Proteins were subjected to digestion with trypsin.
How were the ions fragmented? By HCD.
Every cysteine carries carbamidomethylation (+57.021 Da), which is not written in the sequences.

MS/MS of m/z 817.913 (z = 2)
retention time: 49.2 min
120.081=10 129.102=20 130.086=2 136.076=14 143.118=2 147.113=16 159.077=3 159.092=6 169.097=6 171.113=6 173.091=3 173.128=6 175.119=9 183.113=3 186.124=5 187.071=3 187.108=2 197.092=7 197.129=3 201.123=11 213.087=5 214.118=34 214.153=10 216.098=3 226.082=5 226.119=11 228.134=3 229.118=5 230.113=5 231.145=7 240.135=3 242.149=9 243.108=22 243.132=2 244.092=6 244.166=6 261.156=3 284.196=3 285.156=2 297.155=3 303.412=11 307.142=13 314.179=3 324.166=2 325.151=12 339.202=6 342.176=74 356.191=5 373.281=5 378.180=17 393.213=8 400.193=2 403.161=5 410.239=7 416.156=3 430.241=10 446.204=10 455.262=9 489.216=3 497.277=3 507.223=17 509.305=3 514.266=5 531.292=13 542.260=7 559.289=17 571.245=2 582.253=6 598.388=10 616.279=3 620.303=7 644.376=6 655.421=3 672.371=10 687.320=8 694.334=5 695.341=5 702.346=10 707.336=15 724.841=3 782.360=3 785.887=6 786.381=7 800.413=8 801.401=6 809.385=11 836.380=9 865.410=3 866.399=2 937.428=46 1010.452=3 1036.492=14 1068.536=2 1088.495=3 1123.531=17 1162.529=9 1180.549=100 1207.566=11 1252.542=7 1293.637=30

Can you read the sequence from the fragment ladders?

In neutral form, the 2+ precursor at m/z 817.913 has a mass of 1633.811 Da.

y series, reading in from the C-terminus, initial value water plus a proton (19.018):
y1 147.113: +128.095 = K
y2 307.142: +160.029 = C(+57.02)
y3 378.180: +71.038 = A
y4 507.223: +129.043 = E
y5 620.303: +113.080 = L/I
y6 707.336: +87.033 = S
y7 836.380: +129.044 = E
y8 937.428: +101.048 = T
y9 1036.492: +99.064 = V
y10 1123.531: +87.039 = S
y11 1180.549: +57.018 = G
y12 1293.637: +113.088 = L/I
Interval from the last y ion to the full peptide (MH+): 341.18 = unidentified residues

b ladder, starting at 1.007 for a proton, read from the N-terminus:
b2 214.118: +213.111 = a gap (could be G + R, or N + V, in either order)
b3 342.176: +128.058 = Q
b4 455.262: +113.086 = L/I

Putting the steps together: [213.111]QLGSVTESLEACK. This is not a full sequence. L is written for L/I.

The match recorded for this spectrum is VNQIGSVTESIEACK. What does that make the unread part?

213.111: VN, 213.111 by calculation
Total: 1633.798 Da calculated, 1633.811 Da from the precursor.

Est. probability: 0.90
Matched peaks: 1180.55 y11+; 342.18 b3+; 937.43 y8+; 214.12 b2+; 1293.64 y12+; 243.11 NQ internal; 129.10 y1-H2O+; 1123.53 y10+; 507.22 y4+; 378.18 y3+; 147.11 y1+; 707.34 y6+; 1036.49 y9+; 307.14 y2+; 325.15 b3-NH3+; 201.12 VT internal; 809.39 precursor-NH3++; 702.35 y13-H2O++; 214.15 QI-CO internal; 242.15 QI internal; 1162.53 y11-H2O+; 455.26 b4+; 836.38 y7+; 197.09 b2-NH3+; 620.30 y5+; 173.13 VT-CO internal; 169.10 SV-H2O internal; 171.11 IG internal; 356.19 NQI internal; 186.12 a2+; 489.22 y4-H2O+; 314.18 a3+; 183.11 VT-H2O internal; 143.12 IG-CO internal; 324.17 b3-H2O+; 187.11 SV internal; 243.13 IE internal; 130.09 y1-NH3+